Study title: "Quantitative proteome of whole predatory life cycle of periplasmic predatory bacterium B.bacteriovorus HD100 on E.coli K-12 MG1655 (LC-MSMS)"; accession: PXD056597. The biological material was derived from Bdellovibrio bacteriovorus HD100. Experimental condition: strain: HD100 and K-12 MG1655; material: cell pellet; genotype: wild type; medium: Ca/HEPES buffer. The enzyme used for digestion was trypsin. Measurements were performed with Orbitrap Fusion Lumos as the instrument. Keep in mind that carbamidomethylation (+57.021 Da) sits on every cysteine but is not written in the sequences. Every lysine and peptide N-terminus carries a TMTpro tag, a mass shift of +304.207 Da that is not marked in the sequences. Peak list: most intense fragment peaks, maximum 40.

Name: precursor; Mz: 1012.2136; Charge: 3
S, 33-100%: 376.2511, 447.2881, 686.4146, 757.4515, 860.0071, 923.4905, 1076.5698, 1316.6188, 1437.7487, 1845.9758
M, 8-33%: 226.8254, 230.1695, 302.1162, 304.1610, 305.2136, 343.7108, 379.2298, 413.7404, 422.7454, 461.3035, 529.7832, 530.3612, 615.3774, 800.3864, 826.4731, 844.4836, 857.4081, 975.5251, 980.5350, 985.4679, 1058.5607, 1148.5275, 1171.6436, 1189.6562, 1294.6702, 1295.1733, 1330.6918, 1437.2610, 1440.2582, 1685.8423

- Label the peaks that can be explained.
  304.1610 is y2, 305.2136 is intact tag, 376.2511 is b1, 447.2881 is b2, 530.3612 is internal-PK, 615.3774 is b4, 686.4146 is b5, 757.4515 is b6, 800.3864 is y8, 826.4731 is b7-H2O, 844.4836 is b7, 857.4081 is y9, 860.0071 is b12++, 923.4905 is y15++, 975.5251 is b8, 985.4679 is y10, 1058.5607 is b9-H2O, 1076.5698 is b9, 1148.5275 is y11, 1171.6436 is b10-H2O, 1189.6562 is b10, 1294.6702 is y23++, 1295.1733 is y23++ M+1, 1316.6188 is y13, 1845.9758 is y15

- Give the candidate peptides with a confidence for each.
  AAPAAASMTIPKPAYQGPAGAAEER, near certain

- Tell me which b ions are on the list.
  b1, b2, b4, b5, b6, b7, b8, b9, b10 and b12.

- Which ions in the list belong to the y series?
  y2, y8, y9, y10, y11, y13, y15 and y23.

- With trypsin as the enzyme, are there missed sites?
  No.